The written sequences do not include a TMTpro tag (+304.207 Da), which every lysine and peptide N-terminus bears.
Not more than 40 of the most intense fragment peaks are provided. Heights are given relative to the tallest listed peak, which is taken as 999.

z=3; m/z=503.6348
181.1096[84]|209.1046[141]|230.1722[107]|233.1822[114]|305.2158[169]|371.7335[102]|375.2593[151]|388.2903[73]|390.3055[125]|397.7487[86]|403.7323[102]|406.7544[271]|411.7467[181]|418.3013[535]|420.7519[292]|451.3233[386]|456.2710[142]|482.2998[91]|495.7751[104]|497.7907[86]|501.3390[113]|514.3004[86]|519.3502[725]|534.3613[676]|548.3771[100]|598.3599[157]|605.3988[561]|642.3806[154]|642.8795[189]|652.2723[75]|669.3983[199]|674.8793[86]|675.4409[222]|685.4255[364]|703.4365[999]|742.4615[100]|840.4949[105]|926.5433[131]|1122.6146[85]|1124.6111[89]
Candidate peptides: {"ITPSHAM[+15.9949]K": "99%"}
Modifications: oxidation on M7
Formula: C54[13C]14H115N13[15N]4O18S
Calculated monoisotopic mass: 1507.8678 Da
Precursor mass error: +9.8 ppm
Explained intensity: 80%
Order not shown by the fragments: P3-S4
Annotation:
181.11  internal HA-CO
209.10  internal HA
305.22  tag ion
371.73  y4-CH4SO++
390.31  a1
403.73  y4++
411.75  b5-H2O++
418.30  b1
420.75  b5++
451.32  y1
456.27  b6++
482.30  p-CH4SO+++
495.78  y6++
501.34  b2-H2O
519.35  b2
534.36  y2-CH4SO
598.36  y2
605.40  y3-CH4SO
669.40  y3
675.44  a4
685.43  b4-H2O
703.44  b4
742.46  y4-CH4SO
840.49  b5
926.54  y6-CH4SO

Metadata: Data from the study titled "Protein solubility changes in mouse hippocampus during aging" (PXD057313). Sample organism: Mus musculus. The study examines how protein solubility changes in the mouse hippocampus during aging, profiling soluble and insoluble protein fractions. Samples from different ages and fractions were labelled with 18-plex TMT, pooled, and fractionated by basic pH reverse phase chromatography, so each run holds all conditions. The sample: run type: fraction series; material: hippocampus; fraction: 7. Peptides were generated by digestion with trypsin. Note that the data were acquired on Orbitrap Exploris 480 with HCD fragmentation.